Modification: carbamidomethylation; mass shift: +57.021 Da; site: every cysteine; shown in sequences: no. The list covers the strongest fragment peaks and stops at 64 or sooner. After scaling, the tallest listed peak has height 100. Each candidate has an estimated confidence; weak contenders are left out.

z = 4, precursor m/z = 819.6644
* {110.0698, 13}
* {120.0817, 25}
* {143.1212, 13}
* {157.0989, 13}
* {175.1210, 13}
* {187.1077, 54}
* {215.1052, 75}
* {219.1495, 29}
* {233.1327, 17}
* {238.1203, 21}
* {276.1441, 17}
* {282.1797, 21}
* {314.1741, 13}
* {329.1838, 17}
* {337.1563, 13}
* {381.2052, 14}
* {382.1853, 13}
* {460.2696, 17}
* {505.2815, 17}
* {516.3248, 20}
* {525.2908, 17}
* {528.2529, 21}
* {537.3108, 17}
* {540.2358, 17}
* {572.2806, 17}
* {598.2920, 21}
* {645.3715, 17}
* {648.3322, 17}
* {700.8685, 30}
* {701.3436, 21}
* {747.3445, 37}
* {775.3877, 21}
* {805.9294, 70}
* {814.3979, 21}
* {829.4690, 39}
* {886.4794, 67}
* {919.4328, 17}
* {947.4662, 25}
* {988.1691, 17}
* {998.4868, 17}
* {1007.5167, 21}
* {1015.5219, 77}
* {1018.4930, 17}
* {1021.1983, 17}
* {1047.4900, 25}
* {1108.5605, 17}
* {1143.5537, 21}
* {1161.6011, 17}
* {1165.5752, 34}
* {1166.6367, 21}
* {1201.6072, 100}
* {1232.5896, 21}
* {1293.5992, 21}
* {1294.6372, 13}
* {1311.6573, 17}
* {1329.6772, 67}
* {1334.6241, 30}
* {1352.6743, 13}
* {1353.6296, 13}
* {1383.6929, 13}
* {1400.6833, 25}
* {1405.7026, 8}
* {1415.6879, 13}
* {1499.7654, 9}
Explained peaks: 516.3248 (y4); 645.3715 (y5 +E); 829.4690 (y7 +PS); 886.4794 (y8 +G); 1015.5219 (y9 +E); 1201.6072 (y11 +SV); 1329.6772 (y12 +Q); 700.8685 (y13(2+) +A); 505.2815 (y14(3+) +L); 805.9294 (y15(2+) +P); 1108.5605 (y21(2+)); 988.1691 (y27(3+)); 1021.1983 (y28(3+) +V); 215.1052 (b2 +DV); 314.1741 (b3 +V); 1232.5896 (b11); 998.4868 (y9-NH3); 1311.6573 (y12-H2O); 1383.6929 (y13-NH3); 1143.5537 (b10-H2O); 572.2806 (b10-H2O(2+)); 187.1077 (a2); 110.0698 (imm H); 120.0817 (imm F)
Shortlist:
1) DVVFDYLHATAFQGTPLAQSVEGPSENVRK: very likely, 90%
PTMs: none
Precursor error: +0.8 ppm
Backbone bonds with an ion: 14 of 29
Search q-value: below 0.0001
Protein match: Cytochrome b-c1 complex subunit 1, mitochondrial (UQCRC1, A0A4X1T0P2)
Location: 189-218
Protein's organism: Sus scrofa
Neutral mass: 3274.628 Da

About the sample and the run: The sample under study is from Sus scrofa domesticus. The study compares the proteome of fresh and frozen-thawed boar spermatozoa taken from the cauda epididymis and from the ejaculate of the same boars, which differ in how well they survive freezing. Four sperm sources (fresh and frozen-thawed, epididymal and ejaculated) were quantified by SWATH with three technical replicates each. Conditions of this sample: material: spermatozoa. Digestion enzyme: trypsin. Which instrument? TripleTOF 5600.